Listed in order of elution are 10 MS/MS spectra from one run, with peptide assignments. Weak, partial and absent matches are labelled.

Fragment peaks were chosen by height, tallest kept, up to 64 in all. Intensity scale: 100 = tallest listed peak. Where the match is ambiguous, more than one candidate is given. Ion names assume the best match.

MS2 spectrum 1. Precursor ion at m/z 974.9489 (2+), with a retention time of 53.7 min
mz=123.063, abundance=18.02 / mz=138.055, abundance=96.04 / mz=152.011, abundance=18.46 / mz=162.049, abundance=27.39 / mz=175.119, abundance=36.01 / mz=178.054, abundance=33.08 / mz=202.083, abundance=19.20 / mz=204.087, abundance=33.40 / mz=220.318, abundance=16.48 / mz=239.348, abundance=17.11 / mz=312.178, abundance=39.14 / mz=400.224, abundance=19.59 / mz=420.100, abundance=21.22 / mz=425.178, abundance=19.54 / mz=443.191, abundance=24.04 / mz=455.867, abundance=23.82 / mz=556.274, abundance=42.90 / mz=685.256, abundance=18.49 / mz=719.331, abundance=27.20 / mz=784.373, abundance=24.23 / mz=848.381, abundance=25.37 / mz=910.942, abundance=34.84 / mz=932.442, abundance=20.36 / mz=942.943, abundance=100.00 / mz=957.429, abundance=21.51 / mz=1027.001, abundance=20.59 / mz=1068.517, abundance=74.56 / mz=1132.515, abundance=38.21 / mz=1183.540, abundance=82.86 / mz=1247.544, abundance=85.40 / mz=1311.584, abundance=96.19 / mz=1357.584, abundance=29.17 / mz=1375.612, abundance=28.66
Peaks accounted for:
m/z 175.119: y1
m/z 202.083: internal GGS
m/z 312.178: y2
m/z 443.191: b6-H2O
m/z 556.274: b7-H2O
m/z 719.331: y5
m/z 848.381: y6
m/z 1132.515: y9
m/z 1247.544: y10
m/z 1357.584: y11-H2O
m/z 1375.612: y11
Best candidate: ATGGSSIQDGQVEM[Dioxidation]MLHR (20%); alternatively ATGGSSIQDGQVEMM[Dioxidation]LHR (15%)

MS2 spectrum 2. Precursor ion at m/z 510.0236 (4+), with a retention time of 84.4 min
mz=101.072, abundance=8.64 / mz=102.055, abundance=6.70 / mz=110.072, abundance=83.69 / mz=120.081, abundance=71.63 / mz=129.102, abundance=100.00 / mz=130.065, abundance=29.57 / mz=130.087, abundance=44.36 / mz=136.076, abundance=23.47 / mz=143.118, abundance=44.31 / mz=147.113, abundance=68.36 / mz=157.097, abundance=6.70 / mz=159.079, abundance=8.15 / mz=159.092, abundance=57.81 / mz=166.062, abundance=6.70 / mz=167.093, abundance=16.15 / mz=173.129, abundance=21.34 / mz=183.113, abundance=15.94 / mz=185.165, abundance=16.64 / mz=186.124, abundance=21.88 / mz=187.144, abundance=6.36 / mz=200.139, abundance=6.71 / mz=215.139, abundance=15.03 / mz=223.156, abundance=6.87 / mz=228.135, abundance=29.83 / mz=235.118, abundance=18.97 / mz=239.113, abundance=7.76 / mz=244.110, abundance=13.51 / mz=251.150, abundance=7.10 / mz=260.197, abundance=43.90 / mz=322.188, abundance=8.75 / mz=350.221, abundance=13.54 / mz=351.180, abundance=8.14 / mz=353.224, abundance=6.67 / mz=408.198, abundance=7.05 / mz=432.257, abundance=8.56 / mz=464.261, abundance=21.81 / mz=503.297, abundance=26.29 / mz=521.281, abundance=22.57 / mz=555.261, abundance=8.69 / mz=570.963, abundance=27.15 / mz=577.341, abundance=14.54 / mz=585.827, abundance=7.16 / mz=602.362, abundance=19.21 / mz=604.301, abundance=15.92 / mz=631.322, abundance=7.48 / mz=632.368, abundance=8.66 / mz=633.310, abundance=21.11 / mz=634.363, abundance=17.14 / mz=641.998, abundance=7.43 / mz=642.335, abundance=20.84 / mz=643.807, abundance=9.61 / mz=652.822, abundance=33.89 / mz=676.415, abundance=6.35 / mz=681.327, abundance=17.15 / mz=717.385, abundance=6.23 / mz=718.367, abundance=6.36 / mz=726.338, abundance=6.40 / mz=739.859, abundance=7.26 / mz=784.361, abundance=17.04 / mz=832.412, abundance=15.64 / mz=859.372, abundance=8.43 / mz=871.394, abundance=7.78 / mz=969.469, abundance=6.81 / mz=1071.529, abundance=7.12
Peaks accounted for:
m/z 110.072: imm H
m/z 129.102: y1-H2O
m/z 130.087: y1-NH3
m/z 147.113: y1
m/z 157.097: internal VG
m/z 159.092: imm W
m/z 200.139: a2
m/z 223.156: internal HL-CO
m/z 228.135: b2
m/z 239.113: internal TH
m/z 251.150: internal HL
m/z 260.197: y2
m/z 350.221: internal VHL
m/z 351.180: internal NVH
m/z 408.198: y7-NH3++
m/z 464.261: b4
m/z 503.297: y4
m/z 570.963: y14+++
m/z 577.341: b5
m/z 602.362: y5
m/z 641.998: y16+++
m/z 676.415: b6
m/z 681.327: y11++
m/z 717.385: y6
m/z 718.367: b12++
m/z 832.412: y7
m/z 969.469: y8
Best candidate: LNVHLVPH[Carbamidomethyl]THDDVGWLK (30%); alternatively LNVH[Carbamidomethyl]LVPHTHDDVGWLK (25%); alternatively LNVHLVPHTH[Carbamidomethyl]DDVGWLK (10%)

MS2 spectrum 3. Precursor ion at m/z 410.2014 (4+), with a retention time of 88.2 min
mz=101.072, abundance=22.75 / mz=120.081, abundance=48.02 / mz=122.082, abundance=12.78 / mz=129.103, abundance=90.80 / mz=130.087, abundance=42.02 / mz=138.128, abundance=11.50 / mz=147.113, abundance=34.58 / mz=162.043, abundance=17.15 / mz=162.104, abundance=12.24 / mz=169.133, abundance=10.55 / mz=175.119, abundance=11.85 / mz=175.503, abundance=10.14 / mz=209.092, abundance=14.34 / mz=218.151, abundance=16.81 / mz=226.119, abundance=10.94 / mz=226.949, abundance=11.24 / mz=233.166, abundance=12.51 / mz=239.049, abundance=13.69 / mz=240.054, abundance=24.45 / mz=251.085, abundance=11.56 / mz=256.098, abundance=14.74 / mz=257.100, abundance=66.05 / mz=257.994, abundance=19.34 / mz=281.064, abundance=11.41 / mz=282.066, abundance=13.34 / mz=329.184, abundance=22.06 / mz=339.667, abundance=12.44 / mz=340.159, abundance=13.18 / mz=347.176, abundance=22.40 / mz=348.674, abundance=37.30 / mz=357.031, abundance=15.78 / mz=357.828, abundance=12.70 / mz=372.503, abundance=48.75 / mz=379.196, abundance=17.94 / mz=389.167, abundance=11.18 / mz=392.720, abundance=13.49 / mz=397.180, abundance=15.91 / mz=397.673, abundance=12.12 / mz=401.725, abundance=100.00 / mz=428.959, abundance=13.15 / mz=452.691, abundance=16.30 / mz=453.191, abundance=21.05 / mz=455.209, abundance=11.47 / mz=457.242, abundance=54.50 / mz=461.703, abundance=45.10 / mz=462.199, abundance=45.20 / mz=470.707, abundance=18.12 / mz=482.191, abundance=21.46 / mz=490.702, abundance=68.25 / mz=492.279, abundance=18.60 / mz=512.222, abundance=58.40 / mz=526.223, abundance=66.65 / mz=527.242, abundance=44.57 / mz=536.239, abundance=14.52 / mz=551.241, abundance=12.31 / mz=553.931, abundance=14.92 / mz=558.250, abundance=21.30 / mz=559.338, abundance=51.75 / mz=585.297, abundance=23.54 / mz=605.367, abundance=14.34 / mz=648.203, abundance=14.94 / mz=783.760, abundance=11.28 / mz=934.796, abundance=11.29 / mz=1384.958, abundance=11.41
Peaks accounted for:
m/z 101.072: imm Q
m/z 129.103: y1-H2O
m/z 130.087: y1-NH3
m/z 147.113: y1
m/z 218.151: y2
m/z 226.119: b2-NH3
m/z 329.184: y3-NH3
m/z 457.242: y4-NH3
m/z 461.703: y8-H2O++
m/z 462.199: y8-NH3++
m/z 470.707: y8++
m/z 482.191: b8-NH3++
m/z 490.702: b8++
m/z 526.223: b9++
m/z 527.242: y9++
m/z 585.297: b5
Best candidate: NKLNDLEDALQQAK plus a calcium ion in place of two protons (+37.947 Da), site not determined (40%)

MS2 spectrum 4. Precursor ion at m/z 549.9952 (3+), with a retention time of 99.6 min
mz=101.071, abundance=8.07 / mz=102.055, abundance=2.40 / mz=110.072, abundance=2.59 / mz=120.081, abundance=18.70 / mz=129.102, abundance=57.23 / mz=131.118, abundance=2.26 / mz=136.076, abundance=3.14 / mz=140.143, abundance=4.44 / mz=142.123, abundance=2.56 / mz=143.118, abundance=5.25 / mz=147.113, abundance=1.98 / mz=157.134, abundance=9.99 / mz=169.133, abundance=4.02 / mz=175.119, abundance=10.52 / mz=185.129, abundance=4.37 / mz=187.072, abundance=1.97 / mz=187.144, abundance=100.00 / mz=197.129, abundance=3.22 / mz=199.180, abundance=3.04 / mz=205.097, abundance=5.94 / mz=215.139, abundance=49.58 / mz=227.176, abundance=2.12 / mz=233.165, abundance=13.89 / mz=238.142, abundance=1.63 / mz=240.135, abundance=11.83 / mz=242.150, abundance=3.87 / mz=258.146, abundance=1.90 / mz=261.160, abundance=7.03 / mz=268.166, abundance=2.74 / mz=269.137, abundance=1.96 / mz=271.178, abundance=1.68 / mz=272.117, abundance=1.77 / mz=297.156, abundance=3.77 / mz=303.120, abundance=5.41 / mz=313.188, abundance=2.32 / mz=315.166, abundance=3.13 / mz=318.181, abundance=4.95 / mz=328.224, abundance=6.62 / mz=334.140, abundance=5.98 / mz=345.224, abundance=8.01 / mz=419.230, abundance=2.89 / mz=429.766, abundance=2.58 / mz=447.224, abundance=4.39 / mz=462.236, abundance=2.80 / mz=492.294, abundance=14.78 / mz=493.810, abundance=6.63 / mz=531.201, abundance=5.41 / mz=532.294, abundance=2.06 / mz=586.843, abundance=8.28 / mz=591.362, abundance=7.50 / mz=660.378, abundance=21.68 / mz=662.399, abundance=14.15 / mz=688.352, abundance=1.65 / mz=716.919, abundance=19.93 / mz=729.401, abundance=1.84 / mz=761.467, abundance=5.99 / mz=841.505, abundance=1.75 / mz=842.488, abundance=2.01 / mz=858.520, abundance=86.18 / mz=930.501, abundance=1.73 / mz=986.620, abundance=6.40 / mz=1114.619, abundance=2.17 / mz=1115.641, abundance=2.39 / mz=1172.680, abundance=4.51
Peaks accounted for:
m/z 102.055: imm E
m/z 120.081: imm F
m/z 175.119: y1
m/z 187.072: internal GE
m/z 187.144: a2
m/z 197.129: b2-H2O
m/z 199.180: internal LL-CO
m/z 205.097: internal FG
m/z 215.139: b2
m/z 227.176: internal LL
m/z 233.165: internal LF-CO
m/z 240.135: internal EK-H2O
m/z 258.146: internal EK
m/z 261.160: internal LF
m/z 268.166: internal PVA
m/z 271.178: y2-NH3
m/z 297.156: internal GEK-H2O
m/z 315.166: internal GEK
m/z 318.181: internal LFG
m/z 328.224: b3
m/z 334.140: internal FGE
m/z 345.224: y3
m/z 429.766: y8++
m/z 447.224: internal LFGE
m/z 462.236: internal FGEK
m/z 492.294: y4
m/z 493.810: y9++
m/z 586.843: y11++
m/z 591.362: y5
m/z 660.378: y12++
m/z 662.399: y6
m/z 716.919: y13++
m/z 761.467: y7
m/z 858.520: y8
m/z 986.620: y9
m/z 1172.680: y11
Best candidate: TLLFGEKPVAVFGLR with an M+1 precursor (99%)
Matched intensity: 76%

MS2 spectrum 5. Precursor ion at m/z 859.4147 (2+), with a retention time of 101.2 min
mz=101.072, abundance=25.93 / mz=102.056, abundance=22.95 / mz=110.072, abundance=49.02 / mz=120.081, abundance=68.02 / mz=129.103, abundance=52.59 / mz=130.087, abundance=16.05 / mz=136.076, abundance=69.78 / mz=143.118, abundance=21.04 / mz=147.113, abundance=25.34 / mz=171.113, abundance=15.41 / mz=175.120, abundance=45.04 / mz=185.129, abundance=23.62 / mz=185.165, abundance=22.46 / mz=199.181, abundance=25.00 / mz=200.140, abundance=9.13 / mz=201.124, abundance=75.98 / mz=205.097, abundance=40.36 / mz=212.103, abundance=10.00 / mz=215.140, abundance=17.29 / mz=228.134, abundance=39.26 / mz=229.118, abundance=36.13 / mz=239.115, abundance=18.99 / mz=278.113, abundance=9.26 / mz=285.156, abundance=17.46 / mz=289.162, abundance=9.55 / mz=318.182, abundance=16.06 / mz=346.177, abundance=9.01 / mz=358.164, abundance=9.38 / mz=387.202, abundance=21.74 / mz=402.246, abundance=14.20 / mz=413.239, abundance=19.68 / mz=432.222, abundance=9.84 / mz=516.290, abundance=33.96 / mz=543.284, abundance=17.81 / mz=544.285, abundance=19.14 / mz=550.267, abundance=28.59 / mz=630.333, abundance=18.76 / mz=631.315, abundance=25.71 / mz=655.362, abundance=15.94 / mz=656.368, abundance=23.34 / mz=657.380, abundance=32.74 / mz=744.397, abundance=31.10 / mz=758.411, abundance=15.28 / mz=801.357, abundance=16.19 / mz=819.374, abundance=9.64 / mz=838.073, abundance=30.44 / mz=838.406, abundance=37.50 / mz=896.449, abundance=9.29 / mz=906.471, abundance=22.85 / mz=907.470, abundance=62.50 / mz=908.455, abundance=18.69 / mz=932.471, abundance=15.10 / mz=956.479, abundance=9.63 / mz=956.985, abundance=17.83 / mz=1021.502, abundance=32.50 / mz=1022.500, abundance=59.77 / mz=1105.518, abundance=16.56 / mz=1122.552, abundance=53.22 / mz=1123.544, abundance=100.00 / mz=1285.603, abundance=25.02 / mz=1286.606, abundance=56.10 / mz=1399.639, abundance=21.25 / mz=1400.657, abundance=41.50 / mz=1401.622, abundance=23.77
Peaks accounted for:
m/z 120.081: imm F
m/z 136.076: imm Y
m/z 175.120: y1
m/z 205.097: b2
m/z 285.156: internal GLN
m/z 289.162: y2
m/z 318.182: b3
m/z 402.246: y3
m/z 432.222: b4
m/z 516.290: y4
m/z 631.315: y5
m/z 744.397: y6
m/z 907.470: y7
m/z 1022.500: y8
m/z 1105.518: y9-H2O
m/z 1123.544: y9
m/z 1286.606: y10
m/z 1400.657: y11
Best candidate: FGLNYTDYLN[Deamidated]NLNR (85%); alternatively FGLNYTDYLNN[Deamidated]LNR (10%)
Matched intensity: 40%

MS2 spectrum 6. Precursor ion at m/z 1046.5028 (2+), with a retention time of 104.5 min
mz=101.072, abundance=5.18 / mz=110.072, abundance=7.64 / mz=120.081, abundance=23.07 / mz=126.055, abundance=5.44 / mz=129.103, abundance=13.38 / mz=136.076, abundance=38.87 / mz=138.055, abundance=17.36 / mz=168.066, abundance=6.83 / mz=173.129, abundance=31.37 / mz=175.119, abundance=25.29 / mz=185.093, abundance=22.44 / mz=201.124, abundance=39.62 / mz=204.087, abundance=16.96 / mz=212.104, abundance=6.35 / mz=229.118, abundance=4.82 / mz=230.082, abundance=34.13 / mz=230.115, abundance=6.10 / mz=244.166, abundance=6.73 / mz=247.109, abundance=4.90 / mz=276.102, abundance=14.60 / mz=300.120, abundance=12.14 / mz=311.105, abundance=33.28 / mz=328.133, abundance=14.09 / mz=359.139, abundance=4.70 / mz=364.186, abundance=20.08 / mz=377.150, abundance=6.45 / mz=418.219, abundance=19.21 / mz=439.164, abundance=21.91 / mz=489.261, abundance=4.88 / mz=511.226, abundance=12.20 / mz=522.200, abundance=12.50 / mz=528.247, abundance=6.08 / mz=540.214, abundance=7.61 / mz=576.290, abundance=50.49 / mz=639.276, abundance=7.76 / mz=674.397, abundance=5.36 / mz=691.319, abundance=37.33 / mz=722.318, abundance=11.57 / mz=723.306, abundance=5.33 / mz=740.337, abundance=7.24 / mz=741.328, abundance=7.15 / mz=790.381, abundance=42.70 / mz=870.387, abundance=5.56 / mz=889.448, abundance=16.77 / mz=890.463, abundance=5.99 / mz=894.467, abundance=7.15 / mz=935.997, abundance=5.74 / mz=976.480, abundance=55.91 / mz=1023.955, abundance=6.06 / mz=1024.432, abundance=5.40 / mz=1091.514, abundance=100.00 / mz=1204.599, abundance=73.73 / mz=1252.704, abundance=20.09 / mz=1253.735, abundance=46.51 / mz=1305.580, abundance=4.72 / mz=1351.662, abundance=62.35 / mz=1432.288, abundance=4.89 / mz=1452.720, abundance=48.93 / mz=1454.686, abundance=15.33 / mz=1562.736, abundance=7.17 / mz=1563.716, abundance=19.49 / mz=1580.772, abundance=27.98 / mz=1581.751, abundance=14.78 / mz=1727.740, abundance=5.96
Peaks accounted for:
m/z 101.072: imm Q
m/z 136.076: imm Y
m/z 173.129: a2
m/z 175.119: y1
m/z 201.124: b2
m/z 212.104: internal QT-H2O
m/z 229.118: internal ID
m/z 230.115: internal QT
m/z 364.186: b3
m/z 418.219: y3
m/z 489.261: y4
m/z 576.290: y5
m/z 691.319: y6
m/z 790.381: y7
m/z 870.387: b7-NH3
m/z 889.448: y8
m/z 976.480: y9
m/z 1091.514: y10
m/z 1204.599: y11
Best candidate: TVYMQTYIDSVVDSAGWR with an M+1 precursor (98%)
Matched intensity: 47%

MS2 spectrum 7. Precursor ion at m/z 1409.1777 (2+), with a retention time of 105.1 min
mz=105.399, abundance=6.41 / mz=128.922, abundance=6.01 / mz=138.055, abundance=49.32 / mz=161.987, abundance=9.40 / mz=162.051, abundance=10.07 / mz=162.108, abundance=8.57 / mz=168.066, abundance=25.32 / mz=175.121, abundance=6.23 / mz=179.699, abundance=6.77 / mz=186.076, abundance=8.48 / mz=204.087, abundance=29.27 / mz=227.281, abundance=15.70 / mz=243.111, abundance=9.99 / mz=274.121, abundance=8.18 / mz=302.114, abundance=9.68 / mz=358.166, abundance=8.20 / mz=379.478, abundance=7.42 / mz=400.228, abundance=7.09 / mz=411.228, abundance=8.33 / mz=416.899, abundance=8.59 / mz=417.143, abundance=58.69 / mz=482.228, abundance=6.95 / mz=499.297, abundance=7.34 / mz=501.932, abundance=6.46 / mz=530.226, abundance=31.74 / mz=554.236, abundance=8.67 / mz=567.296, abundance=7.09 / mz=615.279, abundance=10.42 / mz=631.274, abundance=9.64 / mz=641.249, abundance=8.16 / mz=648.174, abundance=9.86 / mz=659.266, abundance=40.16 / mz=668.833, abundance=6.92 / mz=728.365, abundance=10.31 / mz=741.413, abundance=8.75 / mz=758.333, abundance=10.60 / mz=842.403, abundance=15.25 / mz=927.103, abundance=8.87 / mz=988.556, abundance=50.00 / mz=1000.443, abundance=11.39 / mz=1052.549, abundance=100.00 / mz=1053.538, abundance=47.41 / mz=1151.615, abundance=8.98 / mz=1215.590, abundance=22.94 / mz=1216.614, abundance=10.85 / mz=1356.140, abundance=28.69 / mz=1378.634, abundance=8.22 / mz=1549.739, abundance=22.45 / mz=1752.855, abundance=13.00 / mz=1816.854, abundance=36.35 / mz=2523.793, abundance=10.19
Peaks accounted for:
m/z 243.111: internal NQ
m/z 274.121: a2
m/z 302.114: b2
m/z 411.228: y3
m/z 417.143: b3
m/z 530.226: b4
m/z 615.279: y5
m/z 631.274: a5
m/z 641.249: b5-H2O
m/z 659.266: b5
m/z 728.365: y6
m/z 758.333: b6
m/z 842.403: y7
m/z 1000.443: b8
m/z 1052.549: y9
m/z 1151.615: y10-CH4SO
m/z 1215.590: y10
m/z 1549.739: y13
Best candidate: DWDLEVNQPVAGNYYPINLGM[Oxidation]YTK with an M+1 precursor (90%)
Matched intensity: 45%

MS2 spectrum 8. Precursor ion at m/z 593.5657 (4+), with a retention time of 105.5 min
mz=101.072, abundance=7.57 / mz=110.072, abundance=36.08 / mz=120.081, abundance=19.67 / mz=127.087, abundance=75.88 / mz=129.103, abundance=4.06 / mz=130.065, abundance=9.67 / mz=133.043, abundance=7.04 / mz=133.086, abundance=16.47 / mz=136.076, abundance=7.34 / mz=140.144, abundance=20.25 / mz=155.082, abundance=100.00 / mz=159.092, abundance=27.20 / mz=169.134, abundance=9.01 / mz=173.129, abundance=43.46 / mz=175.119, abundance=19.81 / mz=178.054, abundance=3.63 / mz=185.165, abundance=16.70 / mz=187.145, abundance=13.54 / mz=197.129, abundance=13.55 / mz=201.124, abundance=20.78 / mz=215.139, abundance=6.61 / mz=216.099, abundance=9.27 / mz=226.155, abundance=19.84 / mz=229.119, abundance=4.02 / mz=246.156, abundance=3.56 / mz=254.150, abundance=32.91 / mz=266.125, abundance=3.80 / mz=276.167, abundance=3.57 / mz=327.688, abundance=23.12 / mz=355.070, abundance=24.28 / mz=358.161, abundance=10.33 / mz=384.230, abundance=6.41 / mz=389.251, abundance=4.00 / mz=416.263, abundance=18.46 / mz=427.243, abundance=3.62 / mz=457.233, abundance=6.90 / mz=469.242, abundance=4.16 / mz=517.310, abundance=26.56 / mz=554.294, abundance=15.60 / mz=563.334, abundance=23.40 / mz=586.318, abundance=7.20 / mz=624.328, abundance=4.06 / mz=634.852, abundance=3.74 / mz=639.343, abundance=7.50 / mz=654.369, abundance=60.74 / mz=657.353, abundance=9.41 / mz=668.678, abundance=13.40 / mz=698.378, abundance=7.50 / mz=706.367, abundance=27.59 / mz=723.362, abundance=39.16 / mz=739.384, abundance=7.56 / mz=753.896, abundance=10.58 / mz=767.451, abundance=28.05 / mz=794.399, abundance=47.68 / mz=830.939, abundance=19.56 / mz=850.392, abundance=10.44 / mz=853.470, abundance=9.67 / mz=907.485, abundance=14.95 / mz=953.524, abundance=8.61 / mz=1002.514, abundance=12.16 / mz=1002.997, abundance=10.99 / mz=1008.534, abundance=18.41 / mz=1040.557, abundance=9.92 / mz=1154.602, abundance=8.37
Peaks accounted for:
m/z 101.072: imm Q
m/z 110.072: imm H
m/z 127.087: a2
m/z 155.082: b2
m/z 159.092: imm W
m/z 169.134: internal PV-CO
m/z 175.119: y1
m/z 187.145: internal IT-CO
m/z 197.129: internal PV
m/z 201.124: internal ID-CO
m/z 215.139: internal IT
m/z 226.155: a3
m/z 229.119: internal ID
m/z 254.150: b3
m/z 266.125: internal HQ
m/z 276.167: y2
m/z 327.688: y5++
m/z 358.161: internal IDE
m/z 384.230: y6++
m/z 389.251: y3
m/z 457.233: internal VIDE
m/z 517.310: y4
m/z 554.294: y13+++
m/z 654.369: y5
m/z 668.678: y16+++
m/z 698.378: y11++
m/z 706.367: y17+++
m/z 753.896: y12-NH3++
m/z 767.451: y6
m/z 830.939: y13++
m/z 953.524: y7
m/z 1002.514: y16++
m/z 1040.557: y8
m/z 1154.602: y9
Best candidate: GPVIDEVHQQINSWIHQITR with an M+1 precursor (99%)
Matched intensity: 62%

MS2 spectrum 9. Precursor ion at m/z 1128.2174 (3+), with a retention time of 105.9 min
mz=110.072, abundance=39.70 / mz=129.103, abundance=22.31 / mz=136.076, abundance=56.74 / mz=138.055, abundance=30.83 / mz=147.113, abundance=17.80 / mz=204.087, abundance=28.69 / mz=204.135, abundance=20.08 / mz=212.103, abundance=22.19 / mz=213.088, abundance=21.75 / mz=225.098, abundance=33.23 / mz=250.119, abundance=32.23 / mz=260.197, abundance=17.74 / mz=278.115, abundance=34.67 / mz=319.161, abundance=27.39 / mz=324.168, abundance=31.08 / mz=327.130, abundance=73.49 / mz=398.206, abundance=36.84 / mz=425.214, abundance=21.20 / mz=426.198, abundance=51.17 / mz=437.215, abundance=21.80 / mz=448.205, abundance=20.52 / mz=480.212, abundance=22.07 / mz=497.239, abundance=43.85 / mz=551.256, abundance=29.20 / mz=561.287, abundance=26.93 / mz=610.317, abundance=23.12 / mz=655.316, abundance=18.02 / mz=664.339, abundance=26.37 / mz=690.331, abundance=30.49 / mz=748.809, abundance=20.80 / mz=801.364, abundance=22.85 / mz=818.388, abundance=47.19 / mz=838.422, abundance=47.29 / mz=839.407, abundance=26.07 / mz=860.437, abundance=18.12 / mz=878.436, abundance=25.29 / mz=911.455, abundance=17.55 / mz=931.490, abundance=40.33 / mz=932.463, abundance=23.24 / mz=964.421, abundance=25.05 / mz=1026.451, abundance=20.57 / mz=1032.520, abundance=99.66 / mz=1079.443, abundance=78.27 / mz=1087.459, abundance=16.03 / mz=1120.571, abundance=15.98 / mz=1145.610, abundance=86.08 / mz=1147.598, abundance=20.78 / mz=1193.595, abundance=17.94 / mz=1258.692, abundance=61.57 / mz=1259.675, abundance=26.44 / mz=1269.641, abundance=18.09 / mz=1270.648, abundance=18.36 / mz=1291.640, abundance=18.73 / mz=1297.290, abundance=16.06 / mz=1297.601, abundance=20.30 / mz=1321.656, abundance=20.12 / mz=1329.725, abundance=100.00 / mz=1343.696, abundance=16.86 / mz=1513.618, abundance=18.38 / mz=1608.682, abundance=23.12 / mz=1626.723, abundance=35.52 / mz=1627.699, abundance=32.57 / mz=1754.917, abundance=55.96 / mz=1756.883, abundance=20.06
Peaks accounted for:
m/z 110.072: imm H
m/z 129.103: y1-H2O
m/z 136.076: imm Y
m/z 147.113: y1
m/z 204.135: y2
m/z 213.088: internal DP
m/z 225.098: b2
m/z 319.161: y3
m/z 324.168: b3
m/z 327.130: internal PDN
m/z 425.214: b4
m/z 426.198: internal PDNV
m/z 448.205: y4
m/z 497.239: internal PDNVA
m/z 561.287: y5
m/z 610.317: internal PDNVAI
m/z 655.316: b6-H2O
m/z 690.331: y6
m/z 801.364: y7-NH3
m/z 818.388: y7
m/z 964.421: b9
m/z 1026.451: b19++
m/z 1032.520: y9
m/z 1079.443: b10
m/z 1145.610: y10
m/z 1258.692: y11
m/z 1329.725: y12
m/z 1513.618: b14
m/z 1626.723: b15
m/z 1754.917: y16
Best candidate: SHVTTFSGM[Oxidation]DPSYSLPDNVAILTIQELEDGK with an M+2 precursor (99%)
Matched intensity: 60%

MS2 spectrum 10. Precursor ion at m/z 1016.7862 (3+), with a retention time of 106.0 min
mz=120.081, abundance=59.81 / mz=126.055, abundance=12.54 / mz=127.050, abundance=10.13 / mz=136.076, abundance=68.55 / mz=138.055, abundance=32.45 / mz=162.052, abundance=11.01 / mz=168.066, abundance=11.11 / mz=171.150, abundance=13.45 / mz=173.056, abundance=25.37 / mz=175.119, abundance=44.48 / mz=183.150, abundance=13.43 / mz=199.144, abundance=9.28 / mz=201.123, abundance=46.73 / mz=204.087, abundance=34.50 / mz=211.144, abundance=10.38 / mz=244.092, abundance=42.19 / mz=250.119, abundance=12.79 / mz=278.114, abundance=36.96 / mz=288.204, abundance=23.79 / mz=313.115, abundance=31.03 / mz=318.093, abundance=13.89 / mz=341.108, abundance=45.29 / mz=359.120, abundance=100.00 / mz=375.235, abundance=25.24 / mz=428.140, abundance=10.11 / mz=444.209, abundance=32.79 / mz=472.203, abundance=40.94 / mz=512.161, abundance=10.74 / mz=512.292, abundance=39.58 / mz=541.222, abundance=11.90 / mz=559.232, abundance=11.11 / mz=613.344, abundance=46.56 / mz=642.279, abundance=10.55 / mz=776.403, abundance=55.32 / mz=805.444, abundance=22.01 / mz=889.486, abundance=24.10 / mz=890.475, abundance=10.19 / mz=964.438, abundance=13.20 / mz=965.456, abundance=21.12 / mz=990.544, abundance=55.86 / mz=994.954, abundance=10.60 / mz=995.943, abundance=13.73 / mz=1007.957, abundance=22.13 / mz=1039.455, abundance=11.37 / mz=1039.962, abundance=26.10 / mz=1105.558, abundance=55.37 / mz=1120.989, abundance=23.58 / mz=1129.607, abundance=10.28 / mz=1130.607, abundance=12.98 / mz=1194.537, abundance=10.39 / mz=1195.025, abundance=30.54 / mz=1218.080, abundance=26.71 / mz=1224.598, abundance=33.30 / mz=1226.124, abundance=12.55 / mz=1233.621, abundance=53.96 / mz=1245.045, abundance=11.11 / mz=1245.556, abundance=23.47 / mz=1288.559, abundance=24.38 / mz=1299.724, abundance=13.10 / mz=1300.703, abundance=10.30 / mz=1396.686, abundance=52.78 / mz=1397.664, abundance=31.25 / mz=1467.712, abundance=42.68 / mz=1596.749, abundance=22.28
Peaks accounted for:
m/z 120.081: imm F
m/z 136.076: imm Y
m/z 173.056: b2
m/z 175.119: y1
m/z 201.123: internal LS
m/z 244.092: b3
m/z 288.204: y2
m/z 341.108: b4-H2O
m/z 359.120: b4
m/z 375.235: y3
m/z 444.209: a5
m/z 472.203: b5
m/z 512.292: y4
m/z 541.222: b6-H2O
m/z 559.232: b6
m/z 613.344: y5
m/z 642.279: b7-H2O
m/z 776.403: y6
m/z 889.486: y7
m/z 990.544: y8
m/z 995.943: y16++
m/z 1039.455: y17++
m/z 1039.962: y17++ M+1
m/z 1105.558: y9
m/z 1120.989: y18++
m/z 1194.537: y19++
m/z 1233.621: y10
m/z 1245.045: y20++
m/z 1245.556: y20++ M+1
m/z 1288.559: y21++
m/z 1396.686: y11
m/z 1467.712: y12
m/z 1596.749: y13
Best candidate: N[Deamidated]GADLSTFYSC[Carbamidomethyl]SFEAYQDTLYTHSLR with an M+1 precursor (90%)
Matched intensity: 68%

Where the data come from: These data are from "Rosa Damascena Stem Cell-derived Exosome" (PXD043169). The sample originates from Rosa x damascena. Sample conditions: material: stem cell-derived exosome; extract: SDS-PAGE in-gel tryptic digest. The proteins had been digested by trypsin. The mass spectrometer used for acquisition was Q Exactive.